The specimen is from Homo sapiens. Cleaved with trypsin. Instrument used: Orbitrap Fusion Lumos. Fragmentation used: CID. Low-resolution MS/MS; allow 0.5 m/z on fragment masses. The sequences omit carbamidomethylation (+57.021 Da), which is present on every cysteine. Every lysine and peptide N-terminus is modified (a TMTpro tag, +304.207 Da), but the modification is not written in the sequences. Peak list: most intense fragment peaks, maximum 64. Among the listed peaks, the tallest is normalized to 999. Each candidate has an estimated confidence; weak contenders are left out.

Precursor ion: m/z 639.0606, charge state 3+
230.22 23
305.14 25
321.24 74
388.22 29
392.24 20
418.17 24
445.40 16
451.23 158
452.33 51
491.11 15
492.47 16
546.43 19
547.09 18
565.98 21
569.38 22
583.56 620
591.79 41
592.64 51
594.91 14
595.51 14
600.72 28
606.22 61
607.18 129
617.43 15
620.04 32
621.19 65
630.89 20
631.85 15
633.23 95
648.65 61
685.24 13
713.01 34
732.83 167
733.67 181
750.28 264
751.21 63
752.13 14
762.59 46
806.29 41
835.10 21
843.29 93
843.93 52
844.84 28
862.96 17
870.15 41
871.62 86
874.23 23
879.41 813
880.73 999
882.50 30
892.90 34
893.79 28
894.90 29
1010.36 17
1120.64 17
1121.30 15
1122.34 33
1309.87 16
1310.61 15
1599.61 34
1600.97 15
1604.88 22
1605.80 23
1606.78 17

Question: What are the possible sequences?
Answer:
1. SVEIKPSDK 99%

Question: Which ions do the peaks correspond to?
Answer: {"451.23": "y1", "452.33": "y1 M+1", "583.56": "b5++", "591.79": "y5++", "633.23": "precursor-H2O+++", "648.65": "y6++", "713.01": "y7++", "732.83": "b8++", "733.67": "b4", "750.28": "y4", "751.21": "y4 M+1", "762.59": "y8++"}

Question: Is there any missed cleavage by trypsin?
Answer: No missed sites.

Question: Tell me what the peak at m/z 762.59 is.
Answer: The ion y8++ gives the peak at m/z 762.59; it corresponds to the last 8 residues (VEIKPSDK), charge 2+.

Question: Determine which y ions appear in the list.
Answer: y1, y4, y5, y6, y7 and y8.

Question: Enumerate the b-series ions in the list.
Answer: b4, b5 and b8.